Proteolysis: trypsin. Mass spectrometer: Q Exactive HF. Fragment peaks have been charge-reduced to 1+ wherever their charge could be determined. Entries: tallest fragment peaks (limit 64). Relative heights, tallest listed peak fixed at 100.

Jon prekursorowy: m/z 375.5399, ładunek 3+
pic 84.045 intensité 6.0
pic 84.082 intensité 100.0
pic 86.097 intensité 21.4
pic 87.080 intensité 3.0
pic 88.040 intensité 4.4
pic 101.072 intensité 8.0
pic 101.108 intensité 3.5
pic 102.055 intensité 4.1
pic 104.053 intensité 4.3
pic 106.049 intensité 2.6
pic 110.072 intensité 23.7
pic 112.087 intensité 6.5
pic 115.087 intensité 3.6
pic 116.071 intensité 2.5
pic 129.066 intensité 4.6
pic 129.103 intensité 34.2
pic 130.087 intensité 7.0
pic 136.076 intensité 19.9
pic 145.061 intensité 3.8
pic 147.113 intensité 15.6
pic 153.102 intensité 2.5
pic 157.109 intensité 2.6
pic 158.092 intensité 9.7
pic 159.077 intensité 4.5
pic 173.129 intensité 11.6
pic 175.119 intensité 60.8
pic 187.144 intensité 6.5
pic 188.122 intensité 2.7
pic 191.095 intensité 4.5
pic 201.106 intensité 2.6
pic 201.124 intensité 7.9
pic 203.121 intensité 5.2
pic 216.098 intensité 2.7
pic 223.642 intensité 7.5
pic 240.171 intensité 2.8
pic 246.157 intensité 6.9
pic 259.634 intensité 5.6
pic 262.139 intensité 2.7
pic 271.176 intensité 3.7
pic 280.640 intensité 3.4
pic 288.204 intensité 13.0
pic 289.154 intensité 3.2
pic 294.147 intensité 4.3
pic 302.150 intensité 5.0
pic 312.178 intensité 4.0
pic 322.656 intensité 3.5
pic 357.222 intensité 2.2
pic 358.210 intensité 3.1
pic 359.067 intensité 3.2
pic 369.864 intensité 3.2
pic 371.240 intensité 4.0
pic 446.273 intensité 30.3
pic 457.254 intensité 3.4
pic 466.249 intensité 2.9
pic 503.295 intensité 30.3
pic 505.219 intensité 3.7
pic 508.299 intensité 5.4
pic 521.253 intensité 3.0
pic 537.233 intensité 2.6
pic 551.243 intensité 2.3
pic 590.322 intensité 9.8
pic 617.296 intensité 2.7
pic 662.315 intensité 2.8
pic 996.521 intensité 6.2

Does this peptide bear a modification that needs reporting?
No modifications to list.

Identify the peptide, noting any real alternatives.
KKYDSGASIR [0.99]

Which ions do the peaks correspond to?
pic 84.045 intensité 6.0 ?
pic 84.082 intensité 100.0 imm(K-NH3)
pic 86.097 intensité 21.4 imm(L/I)
pic 87.080 intensité 3.0 ?
pic 88.040 intensité 4.4 imm(D)
pic 101.072 intensité 8.0 GA-CO internal
pic 101.108 intensité 3.5 a1
pic 102.055 intensité 4.1 ?
pic 104.053 intensité 4.3 ?
pic 106.049 intensité 2.6 ?
pic 110.072 intensité 23.7 ?
pic 112.087 intensité 6.5 imm(R-NH3)
pic 115.087 intensité 3.6 ?
pic 116.071 intensité 2.5 ?
pic 129.066 intensité 4.6 GA internal
pic 129.103 intensité 34.2 b2^2
pic 130.087 intensité 7.0 ?
pic 136.076 intensité 19.9 imm(Y)
pic 145.061 intensité 3.8 SG internal
pic 147.113 intensité 15.6 ?
pic 153.102 intensité 2.5 ?
pic 157.109 intensité 2.6 y1-H2O
pic 158.092 intensité 9.7 y1-NH3
pic 159.077 intensité 4.5 AS internal
pic 173.129 intensité 11.6 SI-CO internal
pic 175.119 intensité 60.8 y1
pic 187.144 intensité 6.5 ?
pic 188.122 intensité 2.7 y3^2
pic 191.095 intensité 4.5 ?
pic 201.106 intensité 2.6 ?
pic 201.124 intensité 7.9 SI internal
pic 203.121 intensité 5.2 ?
pic 216.098 intensité 2.7 SGA internal
pic 223.642 intensité 7.5 y4^2
pic 240.171 intensité 2.8 b2-NH3
pic 246.157 intensité 6.9 ?
pic 259.634 intensité 5.6 b4-NH3^2
pic 262.139 intensité 2.7 ?
pic 271.176 intensité 3.7 y2-NH3
pic 280.640 intensité 3.4 ?
pic 288.204 intensité 13.0 y2
pic 289.154 intensité 3.2 ?
pic 294.147 intensité 4.3 ?
pic 302.150 intensité 5.0 ?
pic 312.178 intensité 4.0 ?
pic 322.656 intensité 3.5 ?
pic 357.222 intensité 2.2 y3-H2O
pic 358.210 intensité 3.1 y3-NH3
pic 359.067 intensité 3.2 ?
pic 369.864 intensité 3.2 parent-NH3^3
pic 371.240 intensité 4.0 ?
pic 446.273 intensité 30.3 y4
pic 457.254 intensité 3.4 ?
pic 466.249 intensité 2.9 ?
pic 503.295 intensité 30.3 y5
pic 505.219 intensité 3.7 ?
pic 508.299 intensité 5.4 ?
pic 521.253 intensité 3.0 ?
pic 537.233 intensité 2.6 ?
pic 551.243 intensité 2.3 ?
pic 590.322 intensité 9.8 y6
pic 617.296 intensité 2.7 ?
pic 662.315 intensité 2.8 b6-NH3
pic 996.521 intensité 6.2 y9

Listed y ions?
y1, y2, y3, y4, y5, y6 and y9.

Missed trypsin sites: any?
Missed cleavages: 2; C-terminal to K1 and K2.

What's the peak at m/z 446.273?
That's y4 at m/z 446.273, in other words the last 4 residues (ASIR), charge 1+.